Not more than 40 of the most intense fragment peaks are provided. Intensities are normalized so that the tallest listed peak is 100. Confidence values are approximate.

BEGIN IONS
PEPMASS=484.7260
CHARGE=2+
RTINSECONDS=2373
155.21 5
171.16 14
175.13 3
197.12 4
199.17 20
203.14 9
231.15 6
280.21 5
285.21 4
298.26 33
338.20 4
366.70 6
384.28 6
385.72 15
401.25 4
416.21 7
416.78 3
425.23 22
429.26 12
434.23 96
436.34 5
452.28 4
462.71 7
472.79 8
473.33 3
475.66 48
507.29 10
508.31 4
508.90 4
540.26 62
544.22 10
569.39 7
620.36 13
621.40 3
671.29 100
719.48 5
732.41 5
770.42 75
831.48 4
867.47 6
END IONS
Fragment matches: 175.13 -> y1 +R; 338.20 -> y2 +Y; 425.23 -> y3 +S; 540.26 -> y4 +D; 671.29 -> y5 +M; 770.42 -> y6 +V; 385.72 -> y6^2; 867.47 -> y7 +P; 434.23 -> y7^2; 199.17 -> b2 +TP; 298.26 -> b3 +V; 429.26 -> b4 +M; 544.22 -> b5 +D; 280.21 -> b3-18; 171.16 -> a2; 401.25 -> a4; 475.66 -> p-18^2
Candidates, best first:
- TPVMDSYR (99%)
Mods: none | Molecular formula: C41H65N11O14S | Calculated monoisotopic mass: 967.4433 Da | Source protein: phosphoglycerate mutase (2,3-diphosphoglycerate-independent) (AB1Y20_001712, A0AB34KCV0) | Observed mass: 967.437 Da | Order taken from the database: none

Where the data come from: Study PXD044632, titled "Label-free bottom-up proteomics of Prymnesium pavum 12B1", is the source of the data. Taxon: Prymnesium parvum. Digestion: trypsin. Note that the data were acquired on Orbitrap Fusion with CID fragmentation. Fragment masses are of low resolution, good to about 0.5 m/z.